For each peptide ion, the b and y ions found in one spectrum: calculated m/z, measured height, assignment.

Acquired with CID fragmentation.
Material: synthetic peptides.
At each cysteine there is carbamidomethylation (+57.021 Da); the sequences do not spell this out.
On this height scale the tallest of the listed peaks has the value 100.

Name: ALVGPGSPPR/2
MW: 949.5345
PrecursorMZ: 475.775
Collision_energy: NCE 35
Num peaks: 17
175.119 1 y1
185.128 19 b2
284.197 17 b3
305.669 37 y6++
334.180 10 y7++
341.218 24 b4
369.224 38 y3
383.714 100 y8++
438.271 2 b5
440.256 4 y9++
456.257 8 y4
495.293 5 b6
513.278 4 y5
582.325 21 b7
610.331 64 y6
667.352 85 y7
766.421 24 y8

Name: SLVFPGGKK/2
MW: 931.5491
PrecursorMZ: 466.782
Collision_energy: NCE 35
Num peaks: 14
147.113 3 y1
201.123 47 b2
243.655 2 y5++
300.192 30 b3
317.190 1 y6++
366.724 35 y7++
389.251 3 y4
423.266 7 y8++
447.260 9 b4
486.303 69 y5
633.372 91 y6
658.356 2 b7
732.440 100 y7
786.451 5 b8

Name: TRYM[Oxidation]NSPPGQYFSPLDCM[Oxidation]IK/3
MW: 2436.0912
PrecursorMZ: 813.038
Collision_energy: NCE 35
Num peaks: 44
258.156 2 b2
341.652 1 b5++
398.191 3 y6++
407.232 2 y3
421.219 2 b3
433.695 2 b7++
446.717 27 y7++
482.221 2 b8++
490.233 17 y8++
510.732 3 b9++
563.767 6 y9++
567.263 11 y4
568.255 10 b4
574.761 27 b10++
645.299 15 y10++
656.293 63 b11++
682.298 22 b5
709.328 7 y11++
729.827 100 b12++
737.839 6 y12++
769.330 52 b6
773.343 99 b13++
786.365 34 y13++
795.374 55 y6
834.892 60 y14++
866.383 3 b7
878.412 15 b15++
892.427 93 y7
935.925 6 b16++
963.435 2 b8
979.459 82 y8
1015.940 3 b17++
1020.457 6 b9
1089.458 7 b18++
1090.479 9 y18++
1126.527 34 y9
1146.000 5 b19++
1148.515 19 b10
1168.529 1 y19++
1289.590 14 y10
1311.579 10 b11
1458.647 4 b12
1545.679 6 b13
1571.723 1 y13

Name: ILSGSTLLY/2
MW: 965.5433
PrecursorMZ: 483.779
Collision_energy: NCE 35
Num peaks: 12
182.081 48 y1
227.175 4 b2
295.165 17 y2
371.229 3 b4
408.249 4 y3
458.261 8 b5
509.297 11 y4
559.309 4 b6
653.350 2 y6
672.393 18 b7
740.383 6 y7
785.477 100 b8

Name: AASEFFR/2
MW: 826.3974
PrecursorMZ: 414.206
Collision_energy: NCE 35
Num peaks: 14
143.081 21 b2
175.119 10 y1
230.114 6 b3
299.653 1 y4++
322.187 9 y2
343.169 39 y5++
359.156 8 b4
378.687 6 y6++
469.256 27 y3
506.225 5 b5
598.298 11 y4
653.293 4 b6
685.330 100 y5
756.367 2 y6

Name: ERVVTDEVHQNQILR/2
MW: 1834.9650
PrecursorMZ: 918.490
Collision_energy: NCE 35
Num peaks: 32
286.151 3 b2
401.287 3 y3
484.288 3 b4
529.346 3 y4
585.336 3 b5
597.299 3 b10++
626.326 2 y10++
643.389 8 y5
654.321 6 b11++
676.849 3 y11++
700.362 74 b6
718.350 12 b12++
726.384 3 y12++
771.447 11 y6
774.892 5 b13++
775.918 5 y13++
829.405 17 b7
831.434 12 b14++
853.968 59 y14++
908.506 30 y7
928.473 3 b8
1007.574 17 y8
1065.532 5 b9
1136.617 100 y9
1193.591 5 b10
1251.644 5 y10
1307.634 5 b11
1352.692 5 y11
1435.692 3 b12
1451.760 3 y12
1550.828 6 y13
1661.861 9 b14

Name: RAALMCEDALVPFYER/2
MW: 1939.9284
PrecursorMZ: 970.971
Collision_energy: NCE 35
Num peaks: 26
467.225 15 y3
509.726 1 b9++
543.307 2 b5
566.268 1 b10++
614.293 1 y4
703.338 2 b6
711.346 25 y5
737.863 1 b13++
810.414 7 y6
832.380 10 b7
923.499 4 y7
947.407 96 b8
994.536 100 y8
1018.444 4 b9
1109.563 14 y9
1131.529 10 b10
1230.597 43 b11
1238.605 2 y10
1398.636 3 y11
1474.718 3 b13
1529.676 2 y12
1637.781 2 b14
1642.760 2 y13
1713.797 2 y14
1766.824 11 b15
1784.835 6 y15

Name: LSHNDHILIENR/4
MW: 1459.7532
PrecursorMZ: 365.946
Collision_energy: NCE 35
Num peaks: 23
175.119 1 y1
201.123 7 b2
209.606 2 y3++
266.148 9 y4++
273.137 2 b7+++
289.162 36 y2
310.831 19 b8+++
322.690 2 y5++
338.182 3 b3
348.526 4 b9+++
352.659 10 b6++
391.540 11 b10+++
409.201 34 b7++
418.204 46 y3
420.886 2 y10+++
447.761 2 y7++
449.897 18 y11+++
452.225 10 b4
465.743 100 b8++
522.285 59 b9++
531.289 17 y4
586.807 3 b10++
704.311 2 b6

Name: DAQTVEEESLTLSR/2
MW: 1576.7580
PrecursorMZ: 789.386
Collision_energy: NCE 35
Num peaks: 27
262.151 15 y2
315.130 3 b3
375.235 15 y3
403.224 3 y7++
416.178 7 b4
467.746 1 y8++
476.283 42 y4
515.246 14 b5
581.801 1 y10++
589.367 16 y5
632.325 5 y11++
644.289 13 b6
676.399 24 y6
696.354 15 y12++
731.873 12 y13++
773.331 14 b7
805.441 16 y7
902.374 15 b8
934.484 31 y8
989.406 13 b9
1063.527 100 y9
1102.490 14 b10
1162.595 16 y10
1203.538 19 b11
1263.643 12 y11
1316.622 10 b12
1403.654 9 b13

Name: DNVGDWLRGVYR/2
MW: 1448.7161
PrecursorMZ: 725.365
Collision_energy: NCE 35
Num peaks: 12
230.077 2 b2
338.182 2 y2
475.272 67 y7++
494.272 8 y4
532.785 2 y8++
561.296 3 y9++
610.830 9 y10++
650.373 2 y5
667.852 100 y11++
956.458 3 b8
1112.548 2 b10
1275.612 3 b11

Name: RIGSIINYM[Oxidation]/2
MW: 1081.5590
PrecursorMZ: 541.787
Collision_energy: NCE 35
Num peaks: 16
166.053 21 y1
270.192 2 b2
327.214 3 b3
329.117 67 y2
377.732 1 b7++
414.246 6 b4
443.159 67 y3
459.264 20 b8++
527.330 41 b5
556.244 19 y4
640.414 100 b6
669.328 5 y5
754.457 75 b7
756.360 2 y6
813.381 4 y7
917.520 67 b8